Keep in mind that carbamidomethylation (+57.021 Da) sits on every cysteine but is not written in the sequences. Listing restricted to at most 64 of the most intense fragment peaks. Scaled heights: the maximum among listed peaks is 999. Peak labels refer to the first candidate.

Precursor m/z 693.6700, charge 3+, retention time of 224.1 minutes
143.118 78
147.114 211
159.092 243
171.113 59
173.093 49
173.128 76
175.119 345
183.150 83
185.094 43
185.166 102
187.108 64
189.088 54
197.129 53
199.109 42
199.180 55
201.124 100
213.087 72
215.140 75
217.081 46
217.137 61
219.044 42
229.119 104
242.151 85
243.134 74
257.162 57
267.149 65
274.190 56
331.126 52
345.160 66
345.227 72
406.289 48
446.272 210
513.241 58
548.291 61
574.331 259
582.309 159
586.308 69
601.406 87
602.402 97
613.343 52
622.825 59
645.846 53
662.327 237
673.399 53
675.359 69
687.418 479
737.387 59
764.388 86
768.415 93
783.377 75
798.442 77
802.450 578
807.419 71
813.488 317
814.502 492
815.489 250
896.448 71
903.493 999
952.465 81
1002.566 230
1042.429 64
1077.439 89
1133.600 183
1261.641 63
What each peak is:
y1 175.119
y2 274.190
y3 345.227
y4 446.272
y5 574.331
y6 687.418
y7 802.450
y8 903.493
y9 1002.566
y10 1133.600
y11 1261.641
y2-NH3 257.162
y11-NH3^2 622.825
internal-AV-CO 143.118
internal-AV 171.113
internal-TA 173.093
internal-VT-CO 173.128
internal-TD-CO 189.088
internal-VT 201.124
internal-TD 217.081
internal-DI 229.119
internal-IQ 242.151
Top candidate: (ac)-VCQDCIQMVTDIQTAVR
Chance of being right: 90%
Calculated monoisotopic mass: 2077.9595 Da | From protein: Prosaposin (PSAP, P07602) | Position in protein: 197-213 | Order taken from the database: V1-I6

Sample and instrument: The sample was sourced from Homo sapiens. Experimental condition: material: colon mucosa biopsy (sigmoid); clinical group: ulcerative colitis (non-inflamed tissue); method: nanoLC C18, Q Exactive Plus, positive DDA, label-free. Dissociation method: HCD.